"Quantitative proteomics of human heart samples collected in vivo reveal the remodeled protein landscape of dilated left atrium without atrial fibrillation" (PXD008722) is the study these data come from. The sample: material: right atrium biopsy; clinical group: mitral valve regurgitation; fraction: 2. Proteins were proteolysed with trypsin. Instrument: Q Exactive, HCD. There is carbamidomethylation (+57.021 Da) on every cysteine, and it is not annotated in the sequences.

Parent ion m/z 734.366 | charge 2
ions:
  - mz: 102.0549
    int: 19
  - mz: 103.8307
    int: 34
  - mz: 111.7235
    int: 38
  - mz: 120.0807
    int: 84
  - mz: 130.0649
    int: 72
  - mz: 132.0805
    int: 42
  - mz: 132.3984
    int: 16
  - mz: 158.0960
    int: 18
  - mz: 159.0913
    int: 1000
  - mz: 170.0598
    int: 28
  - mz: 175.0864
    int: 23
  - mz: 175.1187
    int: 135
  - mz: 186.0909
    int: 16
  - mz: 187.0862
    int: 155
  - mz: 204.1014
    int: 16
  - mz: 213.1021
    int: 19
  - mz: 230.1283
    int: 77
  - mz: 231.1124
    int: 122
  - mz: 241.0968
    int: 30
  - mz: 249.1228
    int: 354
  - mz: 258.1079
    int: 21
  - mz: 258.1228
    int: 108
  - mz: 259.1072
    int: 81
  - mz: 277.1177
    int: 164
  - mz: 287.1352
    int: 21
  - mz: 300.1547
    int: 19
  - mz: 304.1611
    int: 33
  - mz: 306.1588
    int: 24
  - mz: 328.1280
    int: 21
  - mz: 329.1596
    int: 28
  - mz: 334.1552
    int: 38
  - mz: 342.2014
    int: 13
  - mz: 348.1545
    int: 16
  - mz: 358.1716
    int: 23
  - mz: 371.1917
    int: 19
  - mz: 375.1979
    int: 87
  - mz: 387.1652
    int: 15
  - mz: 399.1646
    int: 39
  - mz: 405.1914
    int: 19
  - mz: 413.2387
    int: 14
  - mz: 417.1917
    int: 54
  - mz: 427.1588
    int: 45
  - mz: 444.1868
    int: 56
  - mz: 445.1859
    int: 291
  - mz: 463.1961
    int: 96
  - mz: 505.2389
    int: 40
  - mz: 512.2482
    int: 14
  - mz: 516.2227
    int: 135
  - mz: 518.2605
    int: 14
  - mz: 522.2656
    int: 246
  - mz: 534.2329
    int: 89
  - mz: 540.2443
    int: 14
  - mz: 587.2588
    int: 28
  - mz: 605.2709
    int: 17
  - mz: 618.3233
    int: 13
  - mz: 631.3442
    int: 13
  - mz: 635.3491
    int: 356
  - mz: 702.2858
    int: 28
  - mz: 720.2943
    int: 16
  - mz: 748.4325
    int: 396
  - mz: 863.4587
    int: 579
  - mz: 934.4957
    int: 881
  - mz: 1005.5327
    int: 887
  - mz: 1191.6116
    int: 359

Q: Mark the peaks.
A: 102.0549 is a1, 120.0807 is imm(F), 159.0913 is imm(W), 175.1187 is y1, 230.1283 is internal WA-28, 249.1228 is a2, 258.1079 is internal AAD, 258.1228 is internal WA, 259.1072 is b2-18, 277.1177 is b2, 287.1352 is y2-17, 300.1547 is internal ADI, 304.1611 is y2, 306.1588 is internal FW-28, 329.1596 is internal WAA, 334.1552 is internal FW, 342.2014 is internal DII, 348.1545 is internal FAE, 358.1716 is y3-17, 371.1917 is internal AADI, 375.1979 is y3, 405.1914 is internal FWA, 413.2387 is internal ADII, 444.1868 is internal WAAD, 445.1859 is b3-18, 463.1961 is b3, 505.2389 is y4-17, 516.2227 is b4-18, 522.2656 is y4, 534.2329 is b4, 587.2588 is b5-18, 605.2709 is b5, 618.3233 is y5-17, 635.3491 is y5, 702.2858 is b6-18, 720.2943 is b6, 748.4325 is y6, 863.4587 is y7, 934.4957 is y8, 1005.5327 is y9, 1191.6116 is y10

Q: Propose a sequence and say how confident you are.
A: EFWAADIIFAER
Conf.: 99%

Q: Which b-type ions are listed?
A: b2, b3, b4, b5 and b6.